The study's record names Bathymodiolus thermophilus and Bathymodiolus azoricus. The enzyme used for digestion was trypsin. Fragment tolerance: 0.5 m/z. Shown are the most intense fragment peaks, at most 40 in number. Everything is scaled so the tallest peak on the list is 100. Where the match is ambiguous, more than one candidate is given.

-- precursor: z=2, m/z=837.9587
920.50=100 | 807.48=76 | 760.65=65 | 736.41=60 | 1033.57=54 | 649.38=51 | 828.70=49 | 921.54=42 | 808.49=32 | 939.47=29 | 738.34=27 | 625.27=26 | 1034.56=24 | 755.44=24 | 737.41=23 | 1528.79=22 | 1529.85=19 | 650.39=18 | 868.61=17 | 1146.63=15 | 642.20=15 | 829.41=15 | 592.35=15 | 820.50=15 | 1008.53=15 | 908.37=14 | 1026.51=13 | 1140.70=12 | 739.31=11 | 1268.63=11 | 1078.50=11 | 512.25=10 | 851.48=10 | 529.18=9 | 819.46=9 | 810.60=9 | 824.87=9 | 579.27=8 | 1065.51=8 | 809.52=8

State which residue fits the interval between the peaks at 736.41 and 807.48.
It works out to 71.07, which fits alanine (A) (residue mass 71.04).

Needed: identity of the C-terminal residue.
The residue is lysine (K).

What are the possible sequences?
IDNDALIIASGGQFIK 99%

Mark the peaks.
512.25 [b5-NH3], 529.18 [b5], 592.35 [y5], 625.27 [b6-NH3], 642.20 [b6], 649.38 [y6], 650.39 [y6 iso1], 736.41 [y7], 738.34 [b7-NH3], 739.31 [b7-NH3 iso1], 755.44 [b7], 807.48 [y8], 808.49 [y8 iso1], 828.70 [p-H2O 2+], 851.48 [b8-NH3], 868.61 [b8], 920.50 [y9], 921.54 [y9 iso1], 939.47 [b9], 1008.53 [b10-H2O], 1026.51 [b10], 1033.57 [y10], 1034.56 [y10 iso1], 1065.51 [b11-H2O], 1140.70 [b12], 1146.63 [y11], 1268.63 [b13], 1528.79 [b15], 1529.85 [b15 iso1]

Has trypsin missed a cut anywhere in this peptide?
Missed cleavages: none.